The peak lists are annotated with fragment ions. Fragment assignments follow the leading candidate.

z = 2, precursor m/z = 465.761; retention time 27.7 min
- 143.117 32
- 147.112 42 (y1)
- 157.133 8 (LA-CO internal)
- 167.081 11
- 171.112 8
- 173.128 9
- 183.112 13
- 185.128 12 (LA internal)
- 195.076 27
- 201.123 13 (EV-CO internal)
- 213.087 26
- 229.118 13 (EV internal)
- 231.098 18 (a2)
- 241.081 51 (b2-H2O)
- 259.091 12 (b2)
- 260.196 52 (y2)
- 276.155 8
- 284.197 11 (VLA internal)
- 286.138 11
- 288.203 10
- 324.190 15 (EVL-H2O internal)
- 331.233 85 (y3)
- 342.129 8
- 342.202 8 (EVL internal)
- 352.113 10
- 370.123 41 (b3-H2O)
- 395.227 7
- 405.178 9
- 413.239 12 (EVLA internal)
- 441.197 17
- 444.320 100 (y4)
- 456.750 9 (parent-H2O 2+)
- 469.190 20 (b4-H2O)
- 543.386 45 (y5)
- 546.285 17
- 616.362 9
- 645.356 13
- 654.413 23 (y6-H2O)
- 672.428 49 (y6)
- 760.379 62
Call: EEEVLALK, high, 99%
Mods: none; Chemical formula: C41H71N9O15; Theoretical neutral mass: 929.5070 Da; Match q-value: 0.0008; Precursor neutral mass: 929.507 Da
Probably mixed in: GIDVEEIR [z=2] - b2 171.112, b3 286.138, y2 288.203, y4 546.285, y5 645.356, y6 760.379

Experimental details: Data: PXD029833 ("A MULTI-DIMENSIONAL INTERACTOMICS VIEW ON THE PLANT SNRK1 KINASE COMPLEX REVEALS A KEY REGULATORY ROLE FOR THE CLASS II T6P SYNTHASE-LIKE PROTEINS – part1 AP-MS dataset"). Derived from Arabidopsis thaliana. The peptides result from digestion with trypsin.